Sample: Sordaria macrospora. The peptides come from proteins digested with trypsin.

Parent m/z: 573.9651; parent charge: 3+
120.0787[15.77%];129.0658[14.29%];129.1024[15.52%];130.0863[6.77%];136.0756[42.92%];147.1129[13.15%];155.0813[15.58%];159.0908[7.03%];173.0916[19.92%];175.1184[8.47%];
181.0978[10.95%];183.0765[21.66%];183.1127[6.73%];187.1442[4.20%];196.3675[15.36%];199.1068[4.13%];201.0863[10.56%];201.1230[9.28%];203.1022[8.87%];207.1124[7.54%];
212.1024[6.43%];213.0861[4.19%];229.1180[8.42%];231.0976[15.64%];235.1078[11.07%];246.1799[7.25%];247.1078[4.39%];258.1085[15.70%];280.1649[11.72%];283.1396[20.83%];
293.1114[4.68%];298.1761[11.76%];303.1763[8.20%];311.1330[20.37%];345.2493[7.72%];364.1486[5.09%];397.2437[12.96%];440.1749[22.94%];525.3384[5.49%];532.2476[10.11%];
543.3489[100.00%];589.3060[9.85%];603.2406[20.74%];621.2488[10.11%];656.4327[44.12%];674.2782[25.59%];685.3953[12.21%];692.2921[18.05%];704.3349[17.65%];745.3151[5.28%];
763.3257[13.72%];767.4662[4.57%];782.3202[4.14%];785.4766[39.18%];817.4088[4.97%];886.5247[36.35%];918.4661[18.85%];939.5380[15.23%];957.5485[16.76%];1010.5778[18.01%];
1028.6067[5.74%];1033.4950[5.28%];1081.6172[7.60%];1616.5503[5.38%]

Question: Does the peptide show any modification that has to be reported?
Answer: Modifications to report: none.

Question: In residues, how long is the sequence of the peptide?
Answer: Residue count: 17.

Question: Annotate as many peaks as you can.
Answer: 147.1129: y1 +K | 246.1799: y2 +V | 345.2493: y3 +V | 543.3489: y5 +PT | 656.4327: y6 +L | 785.4766: y7 +E | 886.5247: y8 +T | 1028.6067: y10 +AA | 201.0863: b2 +EA | 258.1085: b3 +G | 621.2488: b6 +AEY | 692.2921: b7 +A | 763.3257: b8 +A | 129.1024: y1-H2O | 130.0863: y1-NH3 | 525.3384: y5-H2O | 767.4662: y7-H2O | 1010.5778: y10-H2O | 1081.6172: y11-H2O | 183.0765: b2-H2O | 311.1330: b4-H2O | 440.1749: b5-H2O | 603.2406: b6-H2O | 674.2782: b7-H2O | 745.3151: b8-H2O | 173.0916: a2 | 129.0658: int AG | 181.0978: int PT-H2O | 183.1127: int TV-H2O | 199.1068: int PT | 201.1230: int TV | 203.1022: int TE-CO | 207.1124: int YA-CO | 213.0861: int TE-H2O | 231.0976: int TE | 235.1078: int YA | 280.1649: int PTV-H2O | 293.1114: int EY | 298.1761: int PTV | 364.1486: int AEY | 397.2437: int PTVV | 136.0756: Y immonium

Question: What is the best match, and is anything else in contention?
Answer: EAGAEYAAATELPTVVK
Reliability: near certain, 99%